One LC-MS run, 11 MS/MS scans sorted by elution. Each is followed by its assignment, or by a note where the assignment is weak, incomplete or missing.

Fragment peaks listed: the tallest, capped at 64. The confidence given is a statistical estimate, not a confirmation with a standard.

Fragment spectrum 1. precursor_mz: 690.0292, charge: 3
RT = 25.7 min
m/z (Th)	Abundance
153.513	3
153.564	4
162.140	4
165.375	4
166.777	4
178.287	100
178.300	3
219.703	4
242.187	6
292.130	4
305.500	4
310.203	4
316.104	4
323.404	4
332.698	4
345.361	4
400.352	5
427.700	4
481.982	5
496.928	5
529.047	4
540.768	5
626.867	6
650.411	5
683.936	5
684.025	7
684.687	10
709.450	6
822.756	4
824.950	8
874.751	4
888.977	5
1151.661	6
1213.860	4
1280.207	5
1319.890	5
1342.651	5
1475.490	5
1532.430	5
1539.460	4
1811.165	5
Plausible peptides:
1) YQQHGMAPLTQE(+14.02)QKPVAK (very low)
2) YQQHGMAPLTQEQK(+14.02)PVAK (very low)
What each peak is (top candidate): 292.130 b2, 626.867 y11^2, 684.025 prec-H2O^3, 824.950 y15^2, 888.977 y16^2

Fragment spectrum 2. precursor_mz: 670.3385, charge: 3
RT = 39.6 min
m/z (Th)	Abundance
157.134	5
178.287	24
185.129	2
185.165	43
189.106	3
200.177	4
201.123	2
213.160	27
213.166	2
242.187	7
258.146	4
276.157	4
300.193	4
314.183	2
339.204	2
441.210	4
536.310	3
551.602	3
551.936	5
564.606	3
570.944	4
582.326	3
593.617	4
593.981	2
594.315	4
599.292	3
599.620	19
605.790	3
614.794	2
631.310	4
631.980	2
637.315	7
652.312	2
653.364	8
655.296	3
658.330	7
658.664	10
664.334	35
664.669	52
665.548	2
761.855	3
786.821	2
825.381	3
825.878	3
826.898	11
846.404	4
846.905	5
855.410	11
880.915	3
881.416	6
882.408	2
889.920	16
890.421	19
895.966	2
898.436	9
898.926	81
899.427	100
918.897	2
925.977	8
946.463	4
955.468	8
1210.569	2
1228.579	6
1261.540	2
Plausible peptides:
1) VLSGPQAQPAGDKAEFIEK, carrying an aluminium ion in place of three protons (+23.958 Da) at an undetermined site (high)
What each peak is: 185.165 a2, 201.123 LS internal, 213.160 b2, 258.146 y2-H2O, 276.157 y2, 300.193 b3, 339.204 b4-H2O, 536.310 y4, 582.326 b6, 599.620 y17^3, 605.790 y11-H2O^2, 614.794 y11^2, 637.315 y18^3, 653.364 b7, 664.334 prec-H2O^3, 664.669 prec-NH3^3, 826.898 y15^2, 846.404 y16-H2O^2, 846.905 y16-H2O^2 isotope, 855.410 y16^2, 889.920 y17-H2O^2, 890.421 y17-NH3^2, 898.926 y17^2, 899.427 y17^2 isotope, 946.463 y18-H2O^2, 955.468 y18^2, 1210.569 y11-H2O, 1228.579 y11

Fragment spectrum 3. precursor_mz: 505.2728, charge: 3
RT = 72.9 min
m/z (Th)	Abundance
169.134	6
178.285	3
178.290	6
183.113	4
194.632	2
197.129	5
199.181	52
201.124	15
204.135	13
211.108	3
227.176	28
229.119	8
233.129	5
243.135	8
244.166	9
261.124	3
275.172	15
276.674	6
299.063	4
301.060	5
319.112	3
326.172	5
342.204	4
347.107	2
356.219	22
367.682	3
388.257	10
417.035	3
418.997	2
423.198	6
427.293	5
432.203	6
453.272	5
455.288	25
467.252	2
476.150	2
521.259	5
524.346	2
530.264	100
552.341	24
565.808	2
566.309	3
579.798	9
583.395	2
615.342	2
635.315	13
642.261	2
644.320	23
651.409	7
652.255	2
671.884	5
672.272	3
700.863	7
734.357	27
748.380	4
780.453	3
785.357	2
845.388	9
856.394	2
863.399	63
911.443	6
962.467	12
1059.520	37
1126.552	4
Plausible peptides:
1) DLLPLVEGC(+57.02)TVST(-18.01)K (very low)
2) DLLPLVEGC(+57.02)T(-18.01)VSTK (very low)
3) DLLPLVEGC(+57.02)TVS(-18.01)TK (very low)
4) DLLLPVEGC(+57.02)T(-18.01)VSTK (very low)
What each peak is (top candidate): 201.124 a2, 211.108 b2-H2O, 229.119 b2, 342.204 b3, 367.682 y7^2, 423.198 y8-H2O^2, 432.203 y8^2, 524.346 a5, 552.341 b5, 651.409 b6, 734.357 y7, 780.453 b7, 845.388 y8-H2O, 863.399 y8, 962.467 y9

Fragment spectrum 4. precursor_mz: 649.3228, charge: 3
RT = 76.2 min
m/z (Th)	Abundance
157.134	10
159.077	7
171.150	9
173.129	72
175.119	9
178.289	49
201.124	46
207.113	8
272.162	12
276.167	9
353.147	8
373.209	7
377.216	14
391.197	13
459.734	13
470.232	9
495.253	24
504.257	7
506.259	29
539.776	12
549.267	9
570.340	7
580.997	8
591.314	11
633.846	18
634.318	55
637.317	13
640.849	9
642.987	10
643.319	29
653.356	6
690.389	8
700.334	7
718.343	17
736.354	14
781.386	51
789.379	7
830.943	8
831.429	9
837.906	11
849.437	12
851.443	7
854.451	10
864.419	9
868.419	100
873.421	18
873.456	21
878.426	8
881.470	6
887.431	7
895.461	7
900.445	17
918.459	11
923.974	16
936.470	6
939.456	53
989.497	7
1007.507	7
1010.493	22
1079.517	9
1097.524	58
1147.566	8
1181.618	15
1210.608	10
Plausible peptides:
1) SLATESFISAASFQETTR (very high)
What each peak is: 159.077 SA internal, 173.129 a2, 175.119 y1, 201.124 b2, 272.162 b3, 276.167 y2, 373.209 b4, 377.216 y3, 391.197 y6^2, 470.232 y8^2, 506.259 y4, 549.267 y10^2, 634.318 y5, 643.319 prec-H2O^3, 718.343 b7-H2O, 736.354 b7, 781.386 y6, 831.429 b8-H2O, 837.906 y15^2, 849.437 b8, 864.419 y16-H2O^2, 868.419 y7, 873.421 y16^2, 918.459 b9-H2O, 936.470 b9, 939.456 y8, 989.497 b10-H2O, 1007.507 b10, 1010.493 y9, 1079.517 y10-H2O, 1097.524 y10, 1147.566 b12-H2O, 1210.608 y11

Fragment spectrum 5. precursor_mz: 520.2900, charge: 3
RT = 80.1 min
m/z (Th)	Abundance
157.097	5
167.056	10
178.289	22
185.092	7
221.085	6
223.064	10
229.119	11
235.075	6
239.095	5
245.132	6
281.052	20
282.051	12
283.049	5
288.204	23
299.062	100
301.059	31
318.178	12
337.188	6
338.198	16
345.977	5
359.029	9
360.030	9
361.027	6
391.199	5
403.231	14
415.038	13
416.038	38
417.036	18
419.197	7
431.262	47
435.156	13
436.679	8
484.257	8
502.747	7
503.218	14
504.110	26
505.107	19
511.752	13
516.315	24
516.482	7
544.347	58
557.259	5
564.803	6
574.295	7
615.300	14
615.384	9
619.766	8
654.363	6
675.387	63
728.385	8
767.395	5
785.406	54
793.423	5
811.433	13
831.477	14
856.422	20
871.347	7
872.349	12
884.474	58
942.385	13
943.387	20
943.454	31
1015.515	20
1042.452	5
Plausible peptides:
1) KLEDELGVMLLE(+14.02)R (high)
What each peak is: 318.178 y2, 338.198 y5^2, 431.262 y3, 544.347 y4, 564.803 b10^2, 615.300 b5, 675.387 y5, 728.385 b6, 767.395 b7-H2O, 785.406 b7, 831.477 y7, 884.474 b8, 1015.515 b9

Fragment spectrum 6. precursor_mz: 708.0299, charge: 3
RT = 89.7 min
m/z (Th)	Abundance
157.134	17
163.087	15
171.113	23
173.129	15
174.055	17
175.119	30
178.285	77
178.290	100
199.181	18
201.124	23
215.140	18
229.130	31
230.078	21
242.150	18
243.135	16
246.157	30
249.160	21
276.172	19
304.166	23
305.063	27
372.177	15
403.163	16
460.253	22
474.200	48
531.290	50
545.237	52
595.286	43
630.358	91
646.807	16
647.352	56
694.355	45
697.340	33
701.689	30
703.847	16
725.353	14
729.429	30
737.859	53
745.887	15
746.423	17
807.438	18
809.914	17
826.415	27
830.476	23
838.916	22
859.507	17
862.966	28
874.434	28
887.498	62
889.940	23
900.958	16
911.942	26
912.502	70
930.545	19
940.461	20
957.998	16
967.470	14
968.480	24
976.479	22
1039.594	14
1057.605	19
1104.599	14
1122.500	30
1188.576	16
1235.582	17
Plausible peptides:
1) W(+3.99)ISDTESELGLGTVVAVDAR (high)
What each peak is: 163.087 a1, 175.119 y1, 229.130 y2-NH3, 246.157 y2, 276.172 a2, 304.166 b2, 460.253 y4, 531.290 y5, 630.358 y6, 729.429 y7, 830.476 y8, 887.498 y9, 900.958 y18-H2O^2, 957.998 y19-NH3^2, 1039.594 y11-H2O, 1057.605 y11, 1122.500 b10, 1235.582 b11

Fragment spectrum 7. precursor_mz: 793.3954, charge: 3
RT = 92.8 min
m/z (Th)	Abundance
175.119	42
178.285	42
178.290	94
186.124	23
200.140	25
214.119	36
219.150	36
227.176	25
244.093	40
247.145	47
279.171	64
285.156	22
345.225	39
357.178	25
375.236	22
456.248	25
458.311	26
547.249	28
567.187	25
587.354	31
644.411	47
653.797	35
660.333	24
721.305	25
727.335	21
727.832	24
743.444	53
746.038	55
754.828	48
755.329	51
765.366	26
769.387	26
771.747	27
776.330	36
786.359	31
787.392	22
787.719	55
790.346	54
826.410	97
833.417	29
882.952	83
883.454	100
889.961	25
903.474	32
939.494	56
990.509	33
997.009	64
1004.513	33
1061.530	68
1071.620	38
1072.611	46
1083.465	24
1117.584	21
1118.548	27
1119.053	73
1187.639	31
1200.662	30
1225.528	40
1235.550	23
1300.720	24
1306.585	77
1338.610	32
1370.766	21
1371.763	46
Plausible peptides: no reliable match

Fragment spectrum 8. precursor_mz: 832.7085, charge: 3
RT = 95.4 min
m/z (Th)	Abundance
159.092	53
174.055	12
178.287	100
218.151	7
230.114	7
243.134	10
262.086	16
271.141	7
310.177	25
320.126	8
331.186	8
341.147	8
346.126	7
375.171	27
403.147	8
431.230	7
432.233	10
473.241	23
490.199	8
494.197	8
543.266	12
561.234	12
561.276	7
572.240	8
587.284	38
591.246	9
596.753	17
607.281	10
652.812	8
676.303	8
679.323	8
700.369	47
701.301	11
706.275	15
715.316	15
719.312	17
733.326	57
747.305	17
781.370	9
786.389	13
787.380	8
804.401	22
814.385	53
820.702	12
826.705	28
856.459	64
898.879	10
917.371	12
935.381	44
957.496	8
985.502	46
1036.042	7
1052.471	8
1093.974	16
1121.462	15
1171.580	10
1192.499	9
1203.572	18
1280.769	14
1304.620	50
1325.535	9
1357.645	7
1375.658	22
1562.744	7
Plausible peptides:
1) M(+15.99)NIDTDTQWATW(+31.99)EGVLNYYK (high)
What each peak is: 159.092 imm W, 230.114 TQ internal, 262.086 b2, 310.177 y2, 320.126 TW(+31.99) internal, 375.171 b3, 473.241 y3, 490.199 b4, 587.284 y4, 591.246 b5, 652.812 y10^2, 679.323 y11-H2O^2, 700.369 y5, 706.275 b6, 781.370 y12^2, 826.705 prec-H2O^3, 856.459 y7, 917.371 b8-H2O, 935.381 b8, 985.502 y8, 1052.471 y17-H2O^2, 1121.462 b9, 1192.499 b10, 1203.572 y9, 1304.620 y10, 1357.645 y11-H2O, 1375.658 y11

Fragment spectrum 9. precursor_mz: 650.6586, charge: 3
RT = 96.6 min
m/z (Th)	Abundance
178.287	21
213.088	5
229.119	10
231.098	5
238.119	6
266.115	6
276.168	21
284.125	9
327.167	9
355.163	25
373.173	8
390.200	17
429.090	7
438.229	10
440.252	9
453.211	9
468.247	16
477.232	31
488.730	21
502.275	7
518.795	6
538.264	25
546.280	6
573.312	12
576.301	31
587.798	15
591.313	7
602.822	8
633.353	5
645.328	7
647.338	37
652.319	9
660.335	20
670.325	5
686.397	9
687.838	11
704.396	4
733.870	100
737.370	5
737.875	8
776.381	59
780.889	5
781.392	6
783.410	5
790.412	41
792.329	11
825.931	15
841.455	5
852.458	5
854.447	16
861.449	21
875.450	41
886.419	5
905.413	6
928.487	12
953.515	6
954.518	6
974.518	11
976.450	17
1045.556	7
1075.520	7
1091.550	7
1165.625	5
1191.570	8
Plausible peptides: unknown

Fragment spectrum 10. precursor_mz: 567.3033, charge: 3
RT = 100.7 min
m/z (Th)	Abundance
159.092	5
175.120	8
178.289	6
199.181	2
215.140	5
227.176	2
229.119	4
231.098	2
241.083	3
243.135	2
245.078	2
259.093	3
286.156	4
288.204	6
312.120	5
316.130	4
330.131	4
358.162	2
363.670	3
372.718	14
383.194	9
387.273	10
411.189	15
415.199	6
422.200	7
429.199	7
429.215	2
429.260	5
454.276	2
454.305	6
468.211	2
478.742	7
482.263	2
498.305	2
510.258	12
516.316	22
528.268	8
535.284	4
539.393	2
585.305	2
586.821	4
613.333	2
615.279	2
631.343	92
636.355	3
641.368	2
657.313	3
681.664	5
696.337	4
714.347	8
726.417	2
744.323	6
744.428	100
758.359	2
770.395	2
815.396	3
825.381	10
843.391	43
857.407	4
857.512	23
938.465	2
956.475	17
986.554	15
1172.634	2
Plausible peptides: unidentified

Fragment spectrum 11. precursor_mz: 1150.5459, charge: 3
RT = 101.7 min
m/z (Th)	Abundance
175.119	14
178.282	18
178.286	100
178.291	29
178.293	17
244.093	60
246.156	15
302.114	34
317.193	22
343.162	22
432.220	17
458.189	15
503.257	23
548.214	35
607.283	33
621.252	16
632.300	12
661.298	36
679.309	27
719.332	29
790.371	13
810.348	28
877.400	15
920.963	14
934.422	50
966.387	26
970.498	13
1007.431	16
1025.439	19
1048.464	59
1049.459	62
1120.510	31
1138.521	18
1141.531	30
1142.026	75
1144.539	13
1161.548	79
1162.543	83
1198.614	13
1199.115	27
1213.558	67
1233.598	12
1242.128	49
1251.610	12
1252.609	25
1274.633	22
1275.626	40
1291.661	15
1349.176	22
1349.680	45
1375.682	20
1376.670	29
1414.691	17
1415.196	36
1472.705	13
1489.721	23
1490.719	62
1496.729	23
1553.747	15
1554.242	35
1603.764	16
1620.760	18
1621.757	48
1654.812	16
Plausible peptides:
1) DQVDYMDVSTQQVVSVGASLIPFLEHDDANR via the M+1 peak (low)
2) DQVDYMDVSTQQ(+0.98)VVSVGASLIPFLEHDDANR (very low)
3) DQVDYMDVSTQ(+0.98)QVVSVGASLIPFLEHDDANR (very low)
What each peak is (top candidate): 175.119 y1, 244.093 b2, 343.162 b3, 458.189 b4, 607.283 y10^2, 621.252 b5, 920.963 y17^2, 966.387 b8, 970.498 y18^2, 1144.539 prec-NH3^3, 1198.614 y22^2, 1199.115 y22^2 isotope, 1213.558 y10, 1242.128 y23^2, 1291.661 y24^2, 1349.176 y25^2, 1349.680 y25^2 isotope, 1414.691 y26^2, 1415.196 y26^2 isotope, 1553.747 y28^2, 1554.242 y28^2 isotope, 1654.812 y15

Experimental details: The sample was obtained from Escherichia coli. Sample conditions: fraction: peptide SEC fraction 9. Digestion protease: trypsin. Instrument: Orbitrap Fusion Lumos (fragmentation by HCD).